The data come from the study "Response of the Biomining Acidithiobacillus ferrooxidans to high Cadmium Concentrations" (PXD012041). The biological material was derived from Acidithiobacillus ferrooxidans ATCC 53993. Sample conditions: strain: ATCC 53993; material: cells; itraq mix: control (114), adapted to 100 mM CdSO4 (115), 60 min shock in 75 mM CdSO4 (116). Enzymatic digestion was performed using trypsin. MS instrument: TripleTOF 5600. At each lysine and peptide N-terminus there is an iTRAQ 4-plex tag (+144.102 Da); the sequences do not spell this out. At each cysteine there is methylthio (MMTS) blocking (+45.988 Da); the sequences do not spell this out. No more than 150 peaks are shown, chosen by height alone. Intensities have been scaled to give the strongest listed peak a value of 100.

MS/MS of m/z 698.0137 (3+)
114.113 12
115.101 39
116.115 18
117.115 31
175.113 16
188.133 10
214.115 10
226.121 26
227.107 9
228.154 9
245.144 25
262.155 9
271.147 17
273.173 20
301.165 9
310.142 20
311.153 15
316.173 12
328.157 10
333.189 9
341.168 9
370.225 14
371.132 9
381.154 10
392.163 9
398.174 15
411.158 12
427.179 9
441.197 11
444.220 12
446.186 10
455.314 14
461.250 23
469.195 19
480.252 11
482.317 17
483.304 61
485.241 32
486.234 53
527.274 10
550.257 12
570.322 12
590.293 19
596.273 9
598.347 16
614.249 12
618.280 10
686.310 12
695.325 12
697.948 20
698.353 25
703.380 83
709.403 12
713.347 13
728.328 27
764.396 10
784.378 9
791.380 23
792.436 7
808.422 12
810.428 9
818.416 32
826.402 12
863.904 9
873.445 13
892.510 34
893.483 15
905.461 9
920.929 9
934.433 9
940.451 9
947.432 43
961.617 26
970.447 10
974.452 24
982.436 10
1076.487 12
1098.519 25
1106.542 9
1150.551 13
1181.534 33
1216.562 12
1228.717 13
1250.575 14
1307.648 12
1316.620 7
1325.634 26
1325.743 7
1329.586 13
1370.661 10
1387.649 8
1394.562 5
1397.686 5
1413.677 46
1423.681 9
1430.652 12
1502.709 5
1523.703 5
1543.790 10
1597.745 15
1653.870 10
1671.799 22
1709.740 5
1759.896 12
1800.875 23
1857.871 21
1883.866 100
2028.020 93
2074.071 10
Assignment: M[Oxidation]EQLPTREEDIEQASR
Confidence: 90%
Mods: oxidation on M1 | Elemental formula: C82[13C]3H142N25[15N]O33S | Error: +8.0 ppm | Backbone bonds with an ion: 11 of 15 | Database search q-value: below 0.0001 | Protein: ArsR family transcriptional regulator (DN052_08400, A0A2W1K384) | Location: 1-16 | Species: Acidithiobacillus ferrooxidans | Precursor neutral mass: 2091.019 Da
Marked peaks: 114.113 reporter, 116.115 reporter, 117.115 reporter, 262.155 y2, 333.189 y3, 444.220 y4-NH3, 461.250 y4, 590.293 y5, 686.310 b10-H2O²⁺, 695.325 b10²⁺, 703.380 y6, 728.328 internal PTREED, 818.416 y7, 947.432 y8, 1076.487 y9, 1316.620 y11-NH3, 1413.677 y12-NH3, 1502.709 b11, 1543.790 y13, 1671.799 y14, 1800.875 y15